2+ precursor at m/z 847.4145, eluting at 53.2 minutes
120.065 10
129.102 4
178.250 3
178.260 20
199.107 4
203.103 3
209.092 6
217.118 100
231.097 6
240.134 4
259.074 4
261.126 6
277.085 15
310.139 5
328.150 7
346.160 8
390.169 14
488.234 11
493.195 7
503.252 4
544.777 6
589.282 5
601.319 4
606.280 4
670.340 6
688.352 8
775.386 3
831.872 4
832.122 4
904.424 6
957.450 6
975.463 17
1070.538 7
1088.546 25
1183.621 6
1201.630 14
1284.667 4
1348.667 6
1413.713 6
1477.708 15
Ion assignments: y1 +T 120.065; y2 +P 217.118; y3 +E 346.160; y4 +M(+15.99) 493.195; y5 +L 606.280; b2 +TE 231.097; b4 +EK 488.234; b5 +T 589.282; b6 +V 688.352; b7 +S 775.386; b8 +E 904.424; b9 +A 975.463; b10 +L 1088.546; b10^2 544.777; b11 +L 1201.630; b11^2 601.319; b12 +M(+15.99) 1348.667; b13 +E 1477.708; y2-18 199.107; y3-18 328.150; b6-18 670.340; b9-18 957.450; b10-18 1070.538; b11-18 1183.621; b12-64 1284.667; b13-64 1413.713; a2 203.103; internal M(+15.99)E-18 259.074; internal LM(+15.99) 261.126; internal M(+15.99)E 277.085; internal LM(+15.99)E 390.169; internal LLM(+15.99)E 503.252
Interpretation: TEEKTVSEALLM(+15.99)EPT, firm
Mods: oxidation on M12
Precursor error: +1.0 ppm
Matched intensity: 87%
Backbone bonds with an ion: 12 of 14
Taxon: Homo sapiens
Measured neutral mass: 1692.814 Da

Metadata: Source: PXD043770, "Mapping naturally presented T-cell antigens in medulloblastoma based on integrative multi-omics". The sample was prepared from Homo sapiens. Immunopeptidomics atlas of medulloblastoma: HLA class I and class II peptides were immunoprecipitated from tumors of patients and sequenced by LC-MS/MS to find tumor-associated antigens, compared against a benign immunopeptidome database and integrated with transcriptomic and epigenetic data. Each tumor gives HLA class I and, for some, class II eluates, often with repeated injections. Conditions of this sample: material: brain tumor tissue; clinical group: medulloblastoma; extract: HLA class II immunoprecipitation (Tü39 and L243). The peptides were not produced by a protease digestion step. MS instrument: Orbitrap Fusion Lumos | fragmentation: HCD.